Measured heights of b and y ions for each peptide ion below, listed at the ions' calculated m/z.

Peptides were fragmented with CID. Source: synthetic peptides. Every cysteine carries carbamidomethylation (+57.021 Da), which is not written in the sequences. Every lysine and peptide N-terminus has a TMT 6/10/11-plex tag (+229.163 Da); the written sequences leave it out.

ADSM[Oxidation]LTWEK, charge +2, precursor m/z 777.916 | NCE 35
376.276 33 y1
416.234 100 b2
691.398 33 y3
1139.597 67 y7

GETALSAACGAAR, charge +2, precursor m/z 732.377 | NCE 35
246.156 1 y2
287.192 17 b1
303.145 1 y6++
317.193 3 y3
338.663 1 y7++
374.215 13 y4
416.234 67 b2
474.240 4 y10++
517.282 59 b3
534.245 13 y5
588.319 91 b4
589.285 35 y12++
605.282 25 y6
676.320 33 y7
701.403 100 b5
763.352 78 y8
788.435 47 b6
859.472 47 b7
876.436 58 y9
930.509 61 b8
947.473 53 y10
1048.520 87 y11
1090.540 15 b9
1147.562 13 b10
1177.563 15 y12
1218.599 29 b11
1289.636 36 b12

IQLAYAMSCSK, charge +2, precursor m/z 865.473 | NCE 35
343.254 43 b1
376.276 16 y1
463.308 20 y2
471.313 86 b2
584.397 73 b3
623.338 29 y3
655.434 100 b4
710.370 70 y4
818.497 72 b5
841.411 65 y5
889.534 52 b6
912.448 81 y6
1020.575 37 b7
1075.511 94 y7
1107.607 16 b8
1146.548 89 y8
1259.633 39 y9
1267.638 4 b9
1354.670 10 b10
1387.691 54 y10

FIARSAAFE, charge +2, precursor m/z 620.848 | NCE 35
295.129 19 y2
359.234 23 b4++
366.166 2 y3
376.190 4 y7++
377.239 25 b1
402.750 10 b5++
432.732 1 y8++
437.203 1 y4
438.269 15 b6++
473.787 49 b7++
490.323 18 b2
524.235 3 y5
547.321 100 b8++
561.360 30 b3
680.336 5 y6
717.461 6 b4
751.373 22 y7
804.493 1 b5
864.457 43 y8
875.530 4 b6
946.567 18 b7
1093.636 4 b8

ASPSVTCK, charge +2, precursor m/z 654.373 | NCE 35
301.207 39 b1
376.276 16 y1
388.239 55 b2
460.757 3 y6++
485.292 1 b3
504.273 6 y7++
536.306 20 y2
572.324 14 b4
637.354 71 y3
671.393 16 b5
736.422 14 y4
772.440 7 b6
823.455 8 y5
920.507 100 y6
932.471 7 b7
1007.539 61 y7

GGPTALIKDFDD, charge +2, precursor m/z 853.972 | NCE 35
287.192 2 b1
344.213 2 b2
542.314 3 b4
598.892 13 b8++
613.351 7 b5
656.405 76 b9++
726.435 8 b6
729.940 9 b10++
787.453 100 b11++
839.519 5 b7
868.425 6 y5
981.509 6 y6
1094.593 5 y7
1165.630 3 y8
1363.731 3 y10
1420.752 3 y11

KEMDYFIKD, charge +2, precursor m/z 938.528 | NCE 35
376.231 3 y4++
481.773 5 b4++
491.303 17 y2
563.304 3 b5++
587.428 16 b1
604.387 9 y3
636.839 4 b6++
693.381 4 b7++
716.471 17 b2
751.455 8 y4
847.511 7 b3
872.010 100 b8++
914.518 70 y5
962.538 89 b4
1029.545 6 y6
1125.601 9 b5
1160.586 11 y7
1272.670 17 b6
1289.629 10 y8
1385.754 15 b7

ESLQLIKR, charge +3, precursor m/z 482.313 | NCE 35
175.119 7 y1
266.692 1 y2++
323.234 2 y3++
359.213 4 b1
379.776 3 y4++
443.805 3 y5++
446.245 8 b2
500.347 5 y6++
532.377 2 y2
543.863 19 y7++
559.329 13 b3
635.910 47 b7++
645.461 100 y3
687.387 15 b4
758.545 1 y4
800.472 8 b5
913.556 3 b6